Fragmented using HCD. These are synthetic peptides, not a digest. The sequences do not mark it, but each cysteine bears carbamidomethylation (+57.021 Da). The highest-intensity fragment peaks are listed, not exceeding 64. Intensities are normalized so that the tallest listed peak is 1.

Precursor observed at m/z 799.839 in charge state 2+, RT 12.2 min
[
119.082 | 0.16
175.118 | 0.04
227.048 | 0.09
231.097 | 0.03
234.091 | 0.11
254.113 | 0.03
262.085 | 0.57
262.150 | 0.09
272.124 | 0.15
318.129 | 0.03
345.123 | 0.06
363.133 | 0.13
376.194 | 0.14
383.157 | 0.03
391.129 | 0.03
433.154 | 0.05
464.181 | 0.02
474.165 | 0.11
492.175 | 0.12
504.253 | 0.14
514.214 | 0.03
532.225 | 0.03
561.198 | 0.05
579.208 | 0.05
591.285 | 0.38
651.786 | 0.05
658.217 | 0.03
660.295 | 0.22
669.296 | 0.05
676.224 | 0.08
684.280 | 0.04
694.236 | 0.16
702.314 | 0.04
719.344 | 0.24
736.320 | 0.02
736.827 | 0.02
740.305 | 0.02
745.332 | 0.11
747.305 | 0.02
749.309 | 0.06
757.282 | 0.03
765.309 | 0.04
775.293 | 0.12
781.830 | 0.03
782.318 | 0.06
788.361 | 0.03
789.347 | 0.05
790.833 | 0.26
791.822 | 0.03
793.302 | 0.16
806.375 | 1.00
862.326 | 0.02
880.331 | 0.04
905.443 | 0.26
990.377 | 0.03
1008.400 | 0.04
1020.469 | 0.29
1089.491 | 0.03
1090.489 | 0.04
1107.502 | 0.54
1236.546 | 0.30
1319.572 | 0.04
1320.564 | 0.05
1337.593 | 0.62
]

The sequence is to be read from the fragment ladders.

Neutral precursor mass: 1597.663 Da, from m/z 799.839 at charge 2+.

We read the y series from the C-terminus, starting from water plus a proton (19.018):
y1 175.118: +156.100 = R
y2 262.150: +87.032 = S
y3 376.194: +114.044 = N
y4 504.253: +128.059 = Q
y5 591.285: +87.032 = S
y6 719.344: +128.059 = Q
y7 806.375: +87.031 = S
y8 905.443: +99.068 = V
y9 1020.469: +115.026 = D
y10 1107.502: +87.033 = S
y11 1236.546: +129.044 = E
y12 1337.593: +101.047 = T
Mass difference, last y ion to MH+: 261.08 = a gap that could be C(+57.02) + T, or M(+15.99) + N

Take a proton (1.007) as the start and read the b series from the N-terminus:
b2 262.085: +261.078 = a gap that could be C(+57.02) + T, or M(+15.99) + N
b3 363.133: +101.048 = T
b4 492.175: +129.042 = E
b5 579.208: +87.033 = S
b6 694.236: +115.028 = D
b7 793.302: +99.066 = V
b8 880.331: +87.029 = S
b9 1008.400: +128.069 = Q

These singly charged ions give only part of the sequence: <261.078>TESDVSQSQNSR.

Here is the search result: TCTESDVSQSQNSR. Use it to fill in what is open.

TC(+57.02) accounts for the 261.078 gap (calc. 261.078).
The peptide's calculated mass is 1597.664 Da.

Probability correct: 99%
Peak annotations: 175.118 = y1, 262.150 = y2, 376.194 = y3, 504.253 = y4, 591.285 = y5, 719.344 = y6, 806.375 = y7, 905.443 = y8, 1020.469 = y9, 1107.502 = y10, 1236.546 = y11, 1337.593 = y12, 669.296 = y12++, 749.309 = y13++, 262.085 = b2, 363.133 = b3, 492.175 = b4, 579.208 = b5, 694.236 = b6, 793.302 = b7, 880.331 = b8, 1008.400 = b9, 702.314 = y6-NH3, 788.361 = y7-H2O, 789.347 = y7-NH3, 1089.491 = y10-H2O, 1319.572 = y12-H2O, 1320.564 = y12-NH3, 660.295 = y12-H2O++, 740.305 = y13-H2O++, 345.123 = b3-H2O, 474.165 = b4-H2O, 561.198 = b5-H2O, 676.224 = b6-H2O, 775.293 = b7-H2O, 862.326 = b8-H2O, 990.377 = b9-H2O, 234.091 = a2, 464.181 = a4, 765.309 = a7, 790.833 = parent-H2O++, 231.097 = int. TE, 318.129 = int. TES, 391.129 = int. CTE, 433.154 = int. TESD, 1090.489 = y10-H2O isotope